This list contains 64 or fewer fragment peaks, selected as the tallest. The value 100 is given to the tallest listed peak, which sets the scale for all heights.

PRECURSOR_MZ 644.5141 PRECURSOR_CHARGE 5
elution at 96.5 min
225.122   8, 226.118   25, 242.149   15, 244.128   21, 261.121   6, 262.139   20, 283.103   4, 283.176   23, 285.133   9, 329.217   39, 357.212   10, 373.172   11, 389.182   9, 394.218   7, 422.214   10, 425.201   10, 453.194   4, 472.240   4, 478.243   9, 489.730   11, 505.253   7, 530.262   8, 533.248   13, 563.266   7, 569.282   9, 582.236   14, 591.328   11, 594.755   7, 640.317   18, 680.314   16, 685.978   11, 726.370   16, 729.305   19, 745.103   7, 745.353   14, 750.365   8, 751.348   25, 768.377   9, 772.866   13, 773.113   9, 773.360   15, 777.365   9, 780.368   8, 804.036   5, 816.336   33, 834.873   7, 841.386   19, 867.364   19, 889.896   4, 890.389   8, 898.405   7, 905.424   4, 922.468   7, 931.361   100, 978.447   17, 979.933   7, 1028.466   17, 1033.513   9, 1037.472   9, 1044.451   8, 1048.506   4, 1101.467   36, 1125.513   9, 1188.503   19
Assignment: IQGNLHFAPGKPYQNAYGHFHDTSLYDK
How sure: 0.90
Modifications: none
Chemical formula: C148H208N40O42
Calculated mass: 3217.5370 Da
Precursor mass error: -0.9 ppm
Share of listed intensity explained: 31%
Backbone bonds with an ion: 11 of 27
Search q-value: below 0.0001
Protein match: ER-derived vesicles protein ERV46 (ERV46, P39727)
Protein positions: 217-244
Species: Saccharomyces cerevisiae
Measured neutral mass: 3217.534 Da
Labelled peaks: y2 (262.139), y3 (425.201), y6 (726.370), y7 (841.386), y8 (978.447), y8++ (489.730), y9 (1125.513), y9++ (563.266), y13++ (777.365), y15++ (898.405), y16++ (979.933), y17++ (1028.466), y17+++ (685.978), b2 (242.149), y2-H2O (244.128), y15-NH3++ (889.896), b2-NH3 (225.122), int APG (226.118), int PGK (283.176), int PYQ (389.182), int GNLH (422.214)

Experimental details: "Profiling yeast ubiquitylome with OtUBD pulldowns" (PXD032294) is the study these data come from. Sample from Saccharomyces cerevisiae. Sample conditions: material: whole cell lysate, affinity pulldown eluate; medium: YPD; time: mid-exponential phase. Protease: trypsin. The mass spectrometer used for acquisition was Q Exactive.